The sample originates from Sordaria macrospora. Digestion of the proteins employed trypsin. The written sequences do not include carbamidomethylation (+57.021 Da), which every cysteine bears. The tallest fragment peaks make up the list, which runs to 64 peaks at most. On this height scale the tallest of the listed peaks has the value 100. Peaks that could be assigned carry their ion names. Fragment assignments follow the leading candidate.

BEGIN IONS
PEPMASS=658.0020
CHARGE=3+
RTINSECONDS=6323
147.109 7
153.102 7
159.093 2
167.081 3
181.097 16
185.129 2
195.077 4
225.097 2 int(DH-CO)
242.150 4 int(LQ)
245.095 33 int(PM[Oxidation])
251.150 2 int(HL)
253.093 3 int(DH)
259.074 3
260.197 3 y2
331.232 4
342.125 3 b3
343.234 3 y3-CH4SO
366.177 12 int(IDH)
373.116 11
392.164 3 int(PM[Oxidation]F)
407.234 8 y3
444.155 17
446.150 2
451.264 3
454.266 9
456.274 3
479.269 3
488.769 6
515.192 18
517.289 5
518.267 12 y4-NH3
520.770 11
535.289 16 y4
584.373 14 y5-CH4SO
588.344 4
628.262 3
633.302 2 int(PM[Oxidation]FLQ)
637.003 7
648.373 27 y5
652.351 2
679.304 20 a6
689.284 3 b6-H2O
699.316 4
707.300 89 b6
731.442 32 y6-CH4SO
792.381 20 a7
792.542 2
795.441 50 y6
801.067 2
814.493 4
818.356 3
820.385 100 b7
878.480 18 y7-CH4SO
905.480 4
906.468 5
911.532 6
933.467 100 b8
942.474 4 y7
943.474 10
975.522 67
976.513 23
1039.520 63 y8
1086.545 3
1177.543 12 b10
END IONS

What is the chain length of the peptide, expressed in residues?
16 residues long.

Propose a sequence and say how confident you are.
[Gln->pyro-Glu]-QETIDHLLPM[Oxidation]FLQM[Oxidation]LK, 0.99

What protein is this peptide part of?
Protein phosphatase PP2A regulatory subunit A (SMACR_01919, A0A8S8ZHQ9), residues 358 to 373.